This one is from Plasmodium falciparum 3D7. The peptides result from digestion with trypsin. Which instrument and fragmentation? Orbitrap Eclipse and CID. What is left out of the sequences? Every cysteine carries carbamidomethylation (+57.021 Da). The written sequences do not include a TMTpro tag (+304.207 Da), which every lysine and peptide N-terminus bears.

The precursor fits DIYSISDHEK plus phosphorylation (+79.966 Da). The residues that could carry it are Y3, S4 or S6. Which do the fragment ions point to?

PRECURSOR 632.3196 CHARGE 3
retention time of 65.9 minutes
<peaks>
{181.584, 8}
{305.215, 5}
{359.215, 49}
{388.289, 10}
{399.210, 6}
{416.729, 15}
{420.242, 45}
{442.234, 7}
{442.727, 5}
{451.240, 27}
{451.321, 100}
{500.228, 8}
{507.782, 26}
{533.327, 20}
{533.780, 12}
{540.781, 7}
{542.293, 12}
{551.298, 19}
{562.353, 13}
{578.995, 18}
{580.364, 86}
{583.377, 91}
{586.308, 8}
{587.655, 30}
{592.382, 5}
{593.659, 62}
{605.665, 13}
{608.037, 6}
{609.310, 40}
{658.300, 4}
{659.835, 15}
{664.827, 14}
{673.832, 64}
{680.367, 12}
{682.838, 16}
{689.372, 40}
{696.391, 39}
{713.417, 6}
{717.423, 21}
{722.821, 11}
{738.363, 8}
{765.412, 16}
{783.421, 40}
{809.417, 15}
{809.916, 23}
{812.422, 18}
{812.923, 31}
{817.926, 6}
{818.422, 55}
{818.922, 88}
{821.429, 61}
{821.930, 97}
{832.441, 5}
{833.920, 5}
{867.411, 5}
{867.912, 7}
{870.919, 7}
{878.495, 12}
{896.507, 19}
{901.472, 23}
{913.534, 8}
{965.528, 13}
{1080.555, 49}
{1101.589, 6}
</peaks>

DIYSIS(ph)DHEK, with S6 as the site. Ion(s) y5^2+ at 500.228, b4 at 783.421 and b5 at 896.507: match for S6, no match for S4. Evidence: b3 at 696.391, b4 at 783.421 and b5 at 896.507. Fits S6. Does not fit Y3.

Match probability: 99%
Explained peaks: 305.22 cleaved tag, 359.22 y3^2+, 416.73 y4^2+, 420.24 b1, 451.24 y5-H3PO4^2+, 451.32 y1, 500.23 y5^2+, 507.78 y6-H3PO4^2+, 533.33 b2, 551.30 y7-H3PO4^2+, 562.35 y2-H2O, 580.36 y2, 609.31 b8-H3PO4^2+, 658.30 b8^2+, 673.83 b9-H3PO4^2+, 689.37 y9-H3PO4^2+, 696.39 b3, 717.42 y3, 722.82 b9^2+, 738.36 y9^2+, 765.41 b4-H2O, 783.42 b4, 878.50 b5-H2O, 896.51 b5, 901.47 y5-H3PO4, 965.53 b6-H3PO4, 1080.56 b7-H3PO4, 1101.59 y7-H3PO4